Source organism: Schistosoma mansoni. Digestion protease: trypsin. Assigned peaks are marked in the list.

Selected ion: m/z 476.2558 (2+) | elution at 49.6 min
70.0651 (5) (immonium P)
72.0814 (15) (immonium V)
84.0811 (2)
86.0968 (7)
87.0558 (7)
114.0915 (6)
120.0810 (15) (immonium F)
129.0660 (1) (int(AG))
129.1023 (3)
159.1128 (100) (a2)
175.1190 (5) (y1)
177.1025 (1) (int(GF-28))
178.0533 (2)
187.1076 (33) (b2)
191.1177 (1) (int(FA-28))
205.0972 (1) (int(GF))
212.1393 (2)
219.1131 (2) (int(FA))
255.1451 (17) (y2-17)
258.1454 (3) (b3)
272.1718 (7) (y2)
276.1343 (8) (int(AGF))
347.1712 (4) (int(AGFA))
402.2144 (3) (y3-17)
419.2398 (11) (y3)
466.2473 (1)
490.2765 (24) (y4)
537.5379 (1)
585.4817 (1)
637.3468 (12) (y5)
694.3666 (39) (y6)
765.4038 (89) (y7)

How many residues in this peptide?
9 residues long.

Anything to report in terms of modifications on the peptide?
The answer is no.

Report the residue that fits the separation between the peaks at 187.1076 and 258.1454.
Peak-to-peak difference 71.0378; matches alanine (A), residue mass 71.0371.

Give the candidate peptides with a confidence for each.
SVAGFAFPR
Certainty: almost certain

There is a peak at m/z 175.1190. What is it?
m/z 175.1190 represents y1, namely the last residue (R), charge 1+.

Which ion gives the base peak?
You are looking at a2 at m/z 159.1128, which corresponds to the first 2 residues (SV), charge 1+, minus CO.

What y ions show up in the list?
y1, y2, y3, y4, y5, y6 and y7.